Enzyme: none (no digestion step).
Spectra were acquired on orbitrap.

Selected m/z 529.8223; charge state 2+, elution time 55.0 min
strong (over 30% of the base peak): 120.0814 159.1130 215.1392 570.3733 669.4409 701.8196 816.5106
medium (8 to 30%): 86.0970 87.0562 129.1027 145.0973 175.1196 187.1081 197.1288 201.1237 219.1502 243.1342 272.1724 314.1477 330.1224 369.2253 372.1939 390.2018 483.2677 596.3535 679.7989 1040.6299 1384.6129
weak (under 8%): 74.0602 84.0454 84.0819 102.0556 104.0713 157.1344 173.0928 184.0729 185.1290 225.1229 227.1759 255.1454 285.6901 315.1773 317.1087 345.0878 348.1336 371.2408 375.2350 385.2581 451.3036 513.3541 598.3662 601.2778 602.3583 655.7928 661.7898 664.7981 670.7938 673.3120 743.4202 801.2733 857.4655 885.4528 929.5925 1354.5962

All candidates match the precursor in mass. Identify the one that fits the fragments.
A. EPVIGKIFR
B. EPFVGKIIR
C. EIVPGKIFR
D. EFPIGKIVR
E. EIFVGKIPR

E, which is EIFVGKIPR. Matched b and y fragment ions: 3 for A, 2 for B, 5 for C, 2 for D and 11 for E.

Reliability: firm
Peak assignments:
m/z 84.0454: E-H2O immonium
m/z 84.0819: K-NH3 immonium
m/z 86.0970: L/I immonium
m/z 102.0556: a1
m/z 120.0814: F immonium
m/z 175.1196: y1
m/z 215.1392: a2
m/z 225.1229: b2-H2O
m/z 243.1342: b2
m/z 255.1454: y2-NH3
m/z 272.1724: y2
m/z 285.6901: y5 2+
m/z 372.1939: b3-H2O
m/z 385.2581: y3
m/z 390.2018: b3
m/z 513.3541: y4
m/z 570.3733: y5
m/z 669.4409: y6
m/z 816.5106: y7
m/z 929.5925: y8
Probable second peptide in the scan: DSNFLNPPR [z=2] - b3 317.1087, y3 369.2253, y4 483.2677, y5 596.3535, y6 743.4202, y7 857.4655